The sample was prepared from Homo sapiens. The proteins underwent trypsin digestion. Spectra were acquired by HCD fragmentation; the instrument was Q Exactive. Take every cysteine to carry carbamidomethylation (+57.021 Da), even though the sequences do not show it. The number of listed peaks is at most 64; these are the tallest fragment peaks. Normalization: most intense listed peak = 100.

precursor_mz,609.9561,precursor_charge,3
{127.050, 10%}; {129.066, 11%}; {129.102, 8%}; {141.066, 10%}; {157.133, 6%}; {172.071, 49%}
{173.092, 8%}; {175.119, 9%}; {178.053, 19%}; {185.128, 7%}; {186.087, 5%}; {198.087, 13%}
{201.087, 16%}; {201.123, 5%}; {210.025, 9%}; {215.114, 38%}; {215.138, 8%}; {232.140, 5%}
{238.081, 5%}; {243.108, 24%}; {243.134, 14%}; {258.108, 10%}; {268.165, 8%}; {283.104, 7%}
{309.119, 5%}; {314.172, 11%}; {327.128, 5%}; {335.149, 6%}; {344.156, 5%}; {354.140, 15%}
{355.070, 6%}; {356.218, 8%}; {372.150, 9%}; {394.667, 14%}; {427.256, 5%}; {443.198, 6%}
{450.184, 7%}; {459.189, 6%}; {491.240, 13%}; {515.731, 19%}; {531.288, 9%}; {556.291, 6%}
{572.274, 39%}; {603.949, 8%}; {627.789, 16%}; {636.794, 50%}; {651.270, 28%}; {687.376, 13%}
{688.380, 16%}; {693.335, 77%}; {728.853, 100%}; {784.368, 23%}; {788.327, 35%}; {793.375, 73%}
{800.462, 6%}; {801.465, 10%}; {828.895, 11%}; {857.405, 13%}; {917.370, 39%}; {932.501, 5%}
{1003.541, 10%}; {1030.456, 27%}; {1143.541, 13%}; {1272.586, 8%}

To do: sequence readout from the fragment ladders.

The precursor ion (m/z 609.9561, charge 3+) has a neutral mass of 1826.846 Da.

y series, read from the C-terminus, starting from water plus a proton (19.018):
y1 175.119: +156.101 = R
y2 335.149: +160.030 = C(+57.02)
y(n) 491.240: +156.091 = a gap that may be R, or G + V (this step gives no order)
y(n) 651.270: +160.030 = C(+57.02)
y(n) 788.327: +137.057 = H
y(n) 917.370: +129.043 = E
y(n) 1030.456: +113.086 = L/I
y(n) 1143.541: +113.085 = L/I
y(n) 1272.586: +129.045 = E
From: last y ion; to: whole peptide (MH+); difference: 555.27 = an unresolved gap

b ions read from the N-terminal end; the starting point is a proton (1.007):
b(n) 172.071: +171.064 = a gap that may be G + N (this step gives no order)
b(n) 243.108: +71.037 = A
b(n) 372.150: +129.042 = E

The complement of y 1272.586 lies 184.13 from b 372.150: a gap that may be A + L/I (this step gives no order)

Reading, N- to C-terminus: <171.064>AE<184.13>ELLEHC<156.091>CR (unresolved stretches are given as masses). Any L could be I.

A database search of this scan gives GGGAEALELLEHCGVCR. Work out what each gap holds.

171.064: GGG, 171.064 by calculation
184.13: AL, 184.121 by calculation
156.091: GV, 156.090 by calculation
Whole peptide: calculated 1826.840 Da, measured 1826.846.

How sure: almost certain
Marked peaks: 175.119 (y1+), 335.149 (y2+), 491.240 (y4+), 651.270 (y5+), 788.327 (y6+), 394.667 (y6++), 917.370 (y7+), 459.189 (y7++), 1030.456 (y8+), 515.731 (y8++), 1143.541 (y9+), 572.274 (y9++), 1272.586 (y10+), 636.794 (y10++), 693.335 (y11++), 728.853 (y12++), 793.375 (y13++), 828.895 (y14++), 857.405 (y15++), 172.071 (b3+), 243.108 (b4+), 372.150 (b5+), 450.184 (y7-H2O++), 627.789 (y10-H2O++), 784.368 (y13-H2O++), 354.140 (b5-H2O+), 215.114 (a4+), 344.156 (a5+), 603.949 (p-H2O+++), 129.066 (internal-GA), 157.133 (internal-AL-CO), 173.092 (internal-AE-CO), 185.128 (internal-AL), 186.087 (internal-GGA), 201.087 (internal-AE), 215.138 (internal-LE-CO), 243.134 (internal-LE), 258.108 (internal-GAE), 314.172 (internal-EAL), 356.218 (internal-LEL), 427.256 (internal-ALEL)